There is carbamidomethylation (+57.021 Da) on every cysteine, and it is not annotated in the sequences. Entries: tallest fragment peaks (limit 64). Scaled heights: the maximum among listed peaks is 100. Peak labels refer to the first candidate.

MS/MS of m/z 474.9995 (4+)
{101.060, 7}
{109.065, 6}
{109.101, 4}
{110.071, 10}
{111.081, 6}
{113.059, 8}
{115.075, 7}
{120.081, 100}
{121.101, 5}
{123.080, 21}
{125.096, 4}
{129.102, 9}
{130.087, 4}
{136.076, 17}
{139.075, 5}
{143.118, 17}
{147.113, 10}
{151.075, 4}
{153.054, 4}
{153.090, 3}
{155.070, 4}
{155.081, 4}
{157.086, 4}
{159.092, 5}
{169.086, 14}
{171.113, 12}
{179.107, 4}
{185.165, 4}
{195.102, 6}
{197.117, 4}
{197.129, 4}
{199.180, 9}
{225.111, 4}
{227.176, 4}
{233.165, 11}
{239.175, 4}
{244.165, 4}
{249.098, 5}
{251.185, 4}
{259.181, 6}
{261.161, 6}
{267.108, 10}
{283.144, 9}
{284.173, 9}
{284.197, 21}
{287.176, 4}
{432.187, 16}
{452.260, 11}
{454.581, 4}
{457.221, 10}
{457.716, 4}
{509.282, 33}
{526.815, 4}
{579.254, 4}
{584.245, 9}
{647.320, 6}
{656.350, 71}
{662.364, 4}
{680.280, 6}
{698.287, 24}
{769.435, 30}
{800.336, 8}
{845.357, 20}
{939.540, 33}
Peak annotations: 110.071: immonium H; 120.081: immonium F; 129.102: y1-H2O+; 130.087: y1-NH3+; 136.076: immonium Y; 143.118: IG-CO internal; 147.113: y1+; 155.081: PG internal; 171.113: IG internal; 199.180: LI-CO internal; 227.176: LI internal; 233.165: FI-CO internal; 249.098: b2-H2O+; 261.161: FI internal; 267.108: b2+; 284.173: y2+; 284.197: IGL internal; 432.187: PGYN internal; 452.260: y4+; 509.282: y5+; 526.815: y10++; 579.254: PGYNF internal; 584.245: b5+; 656.350: y6+; 680.280: b6-H2O+; 698.287: b6+; 769.435: y7+; 845.357: b7+; 939.540: y9+
Proposed peptide: EHPGYNFIGLIFGPAHK
Estimated probability: 99%
Molecular formula: C91H129N23O22 | Monoisotopic mass: 1895.9683 Da | Explained intensity: 72% | Residues the ladder does not order: E1-H2, P3-Y5, G9-L10, P14-A15

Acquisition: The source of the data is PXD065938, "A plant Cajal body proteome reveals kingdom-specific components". The material is from Nicotiana benthamiana. Experimental condition: material: leaf nuclear fractions and isolated Cajal bodies; extract: fluorescence-activated sorted nuclei and particles, crosslink reversed; method: label-free, Orbitrap Exploris 480, top20 HCD; pooled peak list. The proteins underwent trypsin digestion. Peaks come from MaxQuant's processed lists, in which most multiply charged fragments are given as 1+.